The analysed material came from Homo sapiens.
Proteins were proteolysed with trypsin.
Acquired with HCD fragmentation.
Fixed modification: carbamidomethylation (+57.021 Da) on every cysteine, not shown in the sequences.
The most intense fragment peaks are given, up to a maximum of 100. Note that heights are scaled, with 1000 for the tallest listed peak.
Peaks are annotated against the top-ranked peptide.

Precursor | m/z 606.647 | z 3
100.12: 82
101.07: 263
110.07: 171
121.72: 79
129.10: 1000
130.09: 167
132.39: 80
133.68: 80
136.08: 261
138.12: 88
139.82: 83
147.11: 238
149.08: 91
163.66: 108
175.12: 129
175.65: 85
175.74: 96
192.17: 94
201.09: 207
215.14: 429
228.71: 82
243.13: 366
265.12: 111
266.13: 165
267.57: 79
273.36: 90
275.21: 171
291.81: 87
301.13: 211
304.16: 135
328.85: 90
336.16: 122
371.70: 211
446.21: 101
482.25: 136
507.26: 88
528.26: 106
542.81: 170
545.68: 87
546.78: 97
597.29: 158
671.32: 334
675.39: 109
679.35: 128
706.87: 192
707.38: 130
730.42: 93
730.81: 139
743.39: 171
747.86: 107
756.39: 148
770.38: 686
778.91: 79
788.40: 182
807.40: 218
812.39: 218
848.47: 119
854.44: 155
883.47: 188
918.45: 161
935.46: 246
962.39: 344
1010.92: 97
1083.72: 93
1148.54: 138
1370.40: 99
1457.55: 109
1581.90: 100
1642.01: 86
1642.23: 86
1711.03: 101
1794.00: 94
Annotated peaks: imm(Q) (101.07), imm(H) (110.07), y1-H2O (129.10), y1-NH3 (130.09), imm(Y) (136.08), y1 (147.11), a2 (215.14), b2 (243.13), y2 (275.21), b5++ (336.16), int. YHQV (528.26), b5 (671.32), y5 (679.35), y11++ (706.87), b6 (770.38), y12++ (788.40), y6 (807.40), b7 (883.47), y7-NH3 (918.45), y7 (935.46)
Candidate sequences:
1. LEYHQVIQQM[+15.9949]EQKK [99%]
Chemical formula: C79H128N22O25S | Calculated mass: 1816.9142 Da | Matched intensity: 48% | Backbone bonds with an ion: 9 of 13 | Taxon: Homo sapiens